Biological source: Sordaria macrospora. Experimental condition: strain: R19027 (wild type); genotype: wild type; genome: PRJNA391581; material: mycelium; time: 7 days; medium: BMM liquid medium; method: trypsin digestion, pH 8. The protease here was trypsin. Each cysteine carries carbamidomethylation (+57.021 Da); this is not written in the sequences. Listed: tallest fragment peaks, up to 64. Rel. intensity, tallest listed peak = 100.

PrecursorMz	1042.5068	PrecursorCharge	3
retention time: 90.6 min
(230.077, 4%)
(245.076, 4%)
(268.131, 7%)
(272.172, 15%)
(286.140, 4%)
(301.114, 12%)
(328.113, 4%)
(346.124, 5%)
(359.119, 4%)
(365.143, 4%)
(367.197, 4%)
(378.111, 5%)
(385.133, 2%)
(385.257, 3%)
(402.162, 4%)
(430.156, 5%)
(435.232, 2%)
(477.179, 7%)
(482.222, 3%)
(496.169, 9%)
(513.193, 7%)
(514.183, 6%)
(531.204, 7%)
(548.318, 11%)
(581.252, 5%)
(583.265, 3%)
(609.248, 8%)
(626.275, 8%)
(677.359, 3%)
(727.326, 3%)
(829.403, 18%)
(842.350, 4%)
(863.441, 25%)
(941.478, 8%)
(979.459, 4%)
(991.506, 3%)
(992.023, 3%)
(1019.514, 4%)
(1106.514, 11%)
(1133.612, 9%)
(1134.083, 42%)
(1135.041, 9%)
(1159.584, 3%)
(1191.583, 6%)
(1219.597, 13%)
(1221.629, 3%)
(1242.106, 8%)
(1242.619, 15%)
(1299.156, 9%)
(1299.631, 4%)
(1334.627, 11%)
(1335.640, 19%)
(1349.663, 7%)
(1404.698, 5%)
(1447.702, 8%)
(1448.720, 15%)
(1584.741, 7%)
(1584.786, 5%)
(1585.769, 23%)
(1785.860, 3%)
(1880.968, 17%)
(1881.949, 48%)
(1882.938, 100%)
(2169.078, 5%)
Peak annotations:
272.172,y2
385.257,y3
548.318,y4
677.359,y5
863.441,y6
1106.514,y8
1219.597,y9
1334.627,y10
1447.702,y11
1584.786,y12
1881.949,y15
941.478,y15++
2169.078,y18
301.114,b3
430.156,b4
531.204,b5
1404.698,y24-NH3++
513.193,b5-H2O
514.183,b5-NH3
626.275,b6-H2O
727.326,b7-H2O
842.350,b8-H2O
402.162,a4
268.131,int. PST-H2O
286.140,int. PST
328.113,int. DET-H2O
346.124,int. DET
359.119,int. NDE
435.232,int. PSLH
1882.938,y15 isotope
Assignment: ANDETLTDPSTVPSLHLDIQDWEYIPR
Match probability: 0.99
Modified residues: none | Chemical formula: C138H209N35O48 | Monoisotopic mass: 3124.4989 Da | Mass error: -0.1 ppm | Matched intensity: 55% | Cleavages seen: 15 of 26 | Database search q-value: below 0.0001 | Protein match: Tyrosinase copper-binding domain-containing protein (SMACR_07902, A0A8S8ZUY8) | Species: Sordaria macrospora